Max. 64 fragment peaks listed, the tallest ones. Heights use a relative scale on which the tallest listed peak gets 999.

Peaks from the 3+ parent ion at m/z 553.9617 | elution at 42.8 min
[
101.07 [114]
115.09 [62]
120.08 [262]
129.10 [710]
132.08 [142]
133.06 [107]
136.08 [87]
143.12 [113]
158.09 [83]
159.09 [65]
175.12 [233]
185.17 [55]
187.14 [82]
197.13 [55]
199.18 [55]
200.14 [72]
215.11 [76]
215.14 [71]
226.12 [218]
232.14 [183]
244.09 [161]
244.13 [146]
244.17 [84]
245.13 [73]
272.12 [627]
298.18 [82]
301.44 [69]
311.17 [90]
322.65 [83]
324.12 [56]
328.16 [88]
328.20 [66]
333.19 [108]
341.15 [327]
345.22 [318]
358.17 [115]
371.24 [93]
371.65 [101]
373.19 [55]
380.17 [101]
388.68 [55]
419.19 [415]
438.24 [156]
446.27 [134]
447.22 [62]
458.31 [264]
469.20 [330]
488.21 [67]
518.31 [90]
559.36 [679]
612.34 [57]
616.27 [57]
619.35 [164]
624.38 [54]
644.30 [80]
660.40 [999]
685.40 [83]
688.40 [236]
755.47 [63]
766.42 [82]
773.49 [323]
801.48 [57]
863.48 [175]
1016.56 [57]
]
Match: (cam)-VDFPQDQLTTLIGR
Probability: 60%
Alternative assignments: VD(cam)FPQDQLTTLIGR (10%); other (30%)
These differ only in where the modification sits.
Observed mass: 1658.863 Da
Fragment ions (first sequence): 660.40: y6, 129.10: a1, 559.36: y5, 272.12: b2, 419.19: b3, 469.20: PQDQ internal, 341.15: PQD internal, 773.49: y7, 345.22: y3, 458.31: y4, 120.08: imm. F, 175.12: y1, 226.12: PQ internal, 232.14: y2, 244.09: QD internal, 244.13: a2, 101.07: imm. Q, 158.09: y1-17, 187.14: LT-28 internal, 644.30: b5, 215.11: y2-17, 245.13: FP internal, 215.14: LT internal, 488.21: DFPQ internal, 328.20: y3-17, 755.47: y7-18, 612.34: y11-18^2+, 373.19: FPQ internal, 197.13: LT-18 internal

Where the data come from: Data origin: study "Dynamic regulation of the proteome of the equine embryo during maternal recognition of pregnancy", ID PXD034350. Material from Equus caballus was analysed. Experimental condition: material: embryo (conceptus). The proteins had been digested by trypsin. Acquisition details: instrument Q Exactive HF, fragmentation HCD.